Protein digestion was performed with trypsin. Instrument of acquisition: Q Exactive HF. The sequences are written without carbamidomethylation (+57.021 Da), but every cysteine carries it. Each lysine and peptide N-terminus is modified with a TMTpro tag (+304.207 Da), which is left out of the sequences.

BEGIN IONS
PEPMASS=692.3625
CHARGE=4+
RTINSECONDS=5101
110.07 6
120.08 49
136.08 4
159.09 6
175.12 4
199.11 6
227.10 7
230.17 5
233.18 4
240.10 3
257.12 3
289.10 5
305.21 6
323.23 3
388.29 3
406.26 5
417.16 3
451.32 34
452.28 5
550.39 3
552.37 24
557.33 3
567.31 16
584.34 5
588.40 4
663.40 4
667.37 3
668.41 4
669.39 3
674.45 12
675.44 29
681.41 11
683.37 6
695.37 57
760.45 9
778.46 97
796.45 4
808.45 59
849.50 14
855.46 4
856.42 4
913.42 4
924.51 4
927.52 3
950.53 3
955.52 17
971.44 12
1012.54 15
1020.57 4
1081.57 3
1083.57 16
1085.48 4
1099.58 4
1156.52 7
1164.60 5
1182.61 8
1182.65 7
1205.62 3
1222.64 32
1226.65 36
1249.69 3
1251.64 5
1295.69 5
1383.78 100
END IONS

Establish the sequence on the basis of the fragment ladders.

Neutral mass 2765.421 Da (precursor m/z 692.3625, 4+).

Stepping through the y ions from the C-terminus, beginning from water plus a proton (19.018):
y1 451.32: +432.30 = K(+304.21)
y2 552.37: +101.05 = T
y3 681.41: +129.04 = E
y4 778.46: +97.05 = P
y5 849.50: +71.04 = A
The whole peptide (MH+) lies 1916.93 above the last y ion, matching unidentified residues

Take a proton (1.007) as the start and read the b series from the N-terminus:
b1 452.28: +451.27 = F with the terminal +304.21
b2 567.31: +115.03 = D
b3 695.37: +128.06 = Q
b4 808.45: +113.08 = L/I
b5 955.52: +147.07 = F
b6 1012.54: +57.02 = G
b7 1099.58: +87.04 = S

Given the precursor mass, the b ion at 1099.58 and the y ion at 849.50 break bonds that are 818.36 apart: unidentified residues

Reading, N- to C-terminus: FDQLFGS[818.36 Da]APETK (unresolved stretches are given as masses). Read L as L or I.

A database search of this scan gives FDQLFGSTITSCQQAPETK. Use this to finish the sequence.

818.36: TITSC[+57.0215]QQ, 818.359 by calculation
Its calculated mass is 2765.419 Da, and the precursor gives 2765.421.

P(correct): 0.99
Explained peaks:
y1+ 451.32
y2+ 552.37
y3+ 681.41
y4+ 778.46
y5+ 849.50
b1+ 452.28
b2+ 567.31
b3+ 695.37
b4+ 808.45
b5+ 955.52
b6+ 1012.54
b7+ 1099.58
y3-H2O+ 663.40
y4-H2O+ 760.45
b7-H2O+ 1081.57
b8-H2O+ 1182.61
b9-H2O+ 1295.69
a3+ 667.37
a5+ 927.52
int(PE-CO) 199.11
int(PE) 227.10
int(QQ) 257.12
int(CQ) 289.10
int(CQQ) 417.16
Imm-F 120.08
whole tag 305.21